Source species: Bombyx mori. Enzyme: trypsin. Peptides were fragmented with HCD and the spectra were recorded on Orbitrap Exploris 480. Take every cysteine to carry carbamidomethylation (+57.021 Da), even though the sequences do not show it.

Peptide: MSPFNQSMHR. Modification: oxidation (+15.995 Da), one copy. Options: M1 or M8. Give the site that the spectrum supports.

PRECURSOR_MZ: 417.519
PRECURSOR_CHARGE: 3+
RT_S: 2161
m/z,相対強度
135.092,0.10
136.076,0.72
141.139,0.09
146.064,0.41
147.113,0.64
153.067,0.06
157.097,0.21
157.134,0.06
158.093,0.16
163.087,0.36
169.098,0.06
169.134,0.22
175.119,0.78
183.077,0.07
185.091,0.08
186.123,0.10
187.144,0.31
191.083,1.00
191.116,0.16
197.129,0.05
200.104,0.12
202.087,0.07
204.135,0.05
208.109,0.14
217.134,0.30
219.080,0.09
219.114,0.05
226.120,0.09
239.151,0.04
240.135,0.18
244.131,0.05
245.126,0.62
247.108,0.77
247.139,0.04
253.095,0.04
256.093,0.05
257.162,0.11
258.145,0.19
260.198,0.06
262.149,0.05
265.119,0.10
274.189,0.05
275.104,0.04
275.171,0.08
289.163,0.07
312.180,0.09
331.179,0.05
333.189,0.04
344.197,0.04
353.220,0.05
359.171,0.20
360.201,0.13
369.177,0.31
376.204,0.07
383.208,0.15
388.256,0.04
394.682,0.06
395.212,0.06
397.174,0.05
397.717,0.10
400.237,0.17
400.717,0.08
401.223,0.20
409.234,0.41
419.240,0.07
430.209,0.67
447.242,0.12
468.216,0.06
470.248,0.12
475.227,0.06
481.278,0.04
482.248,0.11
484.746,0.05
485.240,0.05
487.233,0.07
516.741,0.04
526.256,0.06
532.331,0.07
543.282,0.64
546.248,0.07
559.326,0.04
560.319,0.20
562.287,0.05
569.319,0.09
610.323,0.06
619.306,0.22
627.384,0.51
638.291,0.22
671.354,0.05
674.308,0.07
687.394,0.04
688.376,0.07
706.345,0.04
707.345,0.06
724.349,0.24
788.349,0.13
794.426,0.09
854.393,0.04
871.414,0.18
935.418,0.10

The modification is located at M8, i.e. MSPFNQSM(+15.99)HR. The ion evidence from b2 at 219.080, y6 at 788.349 and y7 at 935.418 matches a modified M8 and not a modification on M1.

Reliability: firm, 99%
Annotation: [(191.083, "a2"), (175.119, "y1"), (724.349, "y6-CH4SO"), (158.093, "y1-NH3"), (788.349, "y6"), (482.248, "y4-CH4SO"), (935.418, "y7"), (312.180, "y2"), (219.080, "b2"), (546.248, "y4"), (674.308, "y5"), (394.682, "y6²⁺"), (468.216, "y7²⁺"), (516.741, "y8²⁺")]